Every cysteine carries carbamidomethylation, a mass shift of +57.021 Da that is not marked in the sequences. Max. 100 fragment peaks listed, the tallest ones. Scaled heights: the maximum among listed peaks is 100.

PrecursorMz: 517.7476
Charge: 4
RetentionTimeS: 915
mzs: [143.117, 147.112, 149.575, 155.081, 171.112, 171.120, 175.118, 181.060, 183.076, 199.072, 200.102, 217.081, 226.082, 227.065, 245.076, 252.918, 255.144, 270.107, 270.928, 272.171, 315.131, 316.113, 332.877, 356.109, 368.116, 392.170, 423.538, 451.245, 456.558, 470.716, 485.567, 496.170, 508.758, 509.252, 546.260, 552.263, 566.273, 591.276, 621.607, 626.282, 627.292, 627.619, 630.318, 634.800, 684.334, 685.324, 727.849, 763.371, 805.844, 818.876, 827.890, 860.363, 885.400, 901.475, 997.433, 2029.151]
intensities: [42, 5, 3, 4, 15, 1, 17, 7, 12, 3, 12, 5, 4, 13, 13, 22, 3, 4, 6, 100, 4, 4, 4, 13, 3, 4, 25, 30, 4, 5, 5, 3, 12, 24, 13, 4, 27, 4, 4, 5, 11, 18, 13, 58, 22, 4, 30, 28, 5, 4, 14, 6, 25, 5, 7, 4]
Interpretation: VAQDEASVHDDGSTRVEPR
Confidence: 99%
Molecular formula: C83H134N28O34; Monoisotopic mass: 2066.9617 Da; Precursor mass error: -0.2 ppm; Intensity explained: 74%; Cleavages seen: 12 of 18; From protein: DNA polymerase delta subunit 3 (PHATR_46719, B5Y3K4); Taxon: Phaeodactylum tricornutum
Labelled peaks: 175.118: y1, 272.171: y2, 901.475: y8, 451.245: y8++, 508.758: y9++, 566.273: y10++, 634.800: y11++, 423.538: y11+++, 684.334: y12++, 456.558: y12+++, 727.849: y13++, 485.567: y13+++, 763.371: y14++, 509.252: y14+++, 827.890: y15++, 552.263: y15+++, 885.400: y16++, 171.112: b2, 255.144: y2-NH3, 626.282: y11-NH3++, 143.117: a2, 200.102: int(AQ), 217.081: int(DE-CO), 227.065: int(DE-H2O), 245.076: int(DE), 315.131: int(AQD), 316.113: int(DEA), 368.116: int(HDD)

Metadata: Sample source (organism): Phaeodactylum tricornutum. The sample: material: cells. Digestion: trypsin. Instrument of acquisition: Q Exactive Plus.